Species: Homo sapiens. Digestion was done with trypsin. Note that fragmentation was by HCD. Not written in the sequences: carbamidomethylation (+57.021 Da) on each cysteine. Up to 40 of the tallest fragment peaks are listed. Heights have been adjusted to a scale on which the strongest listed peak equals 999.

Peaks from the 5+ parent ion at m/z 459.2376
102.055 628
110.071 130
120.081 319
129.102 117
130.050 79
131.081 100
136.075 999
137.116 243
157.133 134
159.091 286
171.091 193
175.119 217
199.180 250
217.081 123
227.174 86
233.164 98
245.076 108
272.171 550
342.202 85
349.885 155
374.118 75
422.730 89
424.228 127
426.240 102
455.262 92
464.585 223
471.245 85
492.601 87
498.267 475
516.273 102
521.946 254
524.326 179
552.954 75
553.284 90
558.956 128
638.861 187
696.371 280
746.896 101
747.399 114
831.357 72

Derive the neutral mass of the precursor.
Neutral mass = 5 × (m/z − 1.00728) = 2291.152 Da.

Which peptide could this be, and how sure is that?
{"LLDEEEATDNDLRAKFKER": "very high"}

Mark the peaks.
imm E at 102.055, imm F at 120.081, y1 at 175.119, a2 at 199.180, b2 at 227.174, b3 at 342.202, y8^3 at 349.885, int(DEE) at 374.118, y10^3 at 426.240, y11^3 at 464.585, b4 at 471.245, y12^3 at 498.267, y13^3 at 521.946, y8^2 at 524.326, y10^2 at 638.861, y11^2 at 696.371, y12^2 at 746.896, y12^2 M+1 at 747.399

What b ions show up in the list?
b2, b3 and b4.